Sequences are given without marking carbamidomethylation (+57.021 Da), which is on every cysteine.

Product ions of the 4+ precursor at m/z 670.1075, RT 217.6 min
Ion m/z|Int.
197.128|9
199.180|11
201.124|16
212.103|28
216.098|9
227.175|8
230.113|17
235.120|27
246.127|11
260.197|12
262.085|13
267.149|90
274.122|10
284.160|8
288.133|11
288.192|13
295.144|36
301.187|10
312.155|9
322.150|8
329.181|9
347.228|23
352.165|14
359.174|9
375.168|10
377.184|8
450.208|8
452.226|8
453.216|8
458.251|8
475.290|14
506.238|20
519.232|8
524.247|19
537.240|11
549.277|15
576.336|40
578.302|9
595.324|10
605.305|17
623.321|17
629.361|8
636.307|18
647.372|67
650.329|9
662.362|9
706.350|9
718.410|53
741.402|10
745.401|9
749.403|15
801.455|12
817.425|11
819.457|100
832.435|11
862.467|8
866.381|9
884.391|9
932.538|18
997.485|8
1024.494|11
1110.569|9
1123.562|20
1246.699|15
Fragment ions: 260.197: y(2), 347.228: y(3), 475.290: y(4), 576.336: y(5), 647.372: y(6), 718.410: y(7), 819.457: y(8), 932.538: y(9), 1246.699: y(12), 295.144: b(2), 352.165: b(3), 453.216: b(4), 524.247: b(5), 623.321: b(6), 884.391: b(8), 997.485: b(9), 1110.569: b(10), 629.361: y(6)-H2O, 801.455: y(8)-H2O, 506.238: b(5)-H2O, 605.305: b(6)-H2O, 706.350: b(7)-H2O, 866.381: b(8)-H2O, 267.149: a(2), 595.324: a(6), 199.180: int. LL-CO, 201.124: int. VT, 212.103: int. TQ-H2O, 216.098: int. SQ, 227.175: int. LL, 230.113: int. TQ, 235.120: int. PH, 246.127: int. CL-CO, 262.085: int. TC, 274.122: int. CL, 322.150: int. SPH, 329.181: int. QSL, 375.168: int. TCL, 377.184: int. FGTA, 450.208: int. PHSQ, 452.226: int. HSQV, 549.277: int. PHSQV, 662.362: int. PHSQVL
Suggested sequence: FFGTAVTCLLSPHSQVLTAATQSLK
Probability correct: 99%
Mods: only the fixed ones
Calculated mass: 2676.3945 Da
Error: +2.4 ppm
Explained intensity: 79%
Protein's organism: Homo sapiens
Measured neutral mass: 2676.401 Da

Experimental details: The analysed material came from Homo sapiens. Sample conditions: material: cell line; strain: JHOS4. Digestion was done with trypsin. Fragmentation mode: HCD.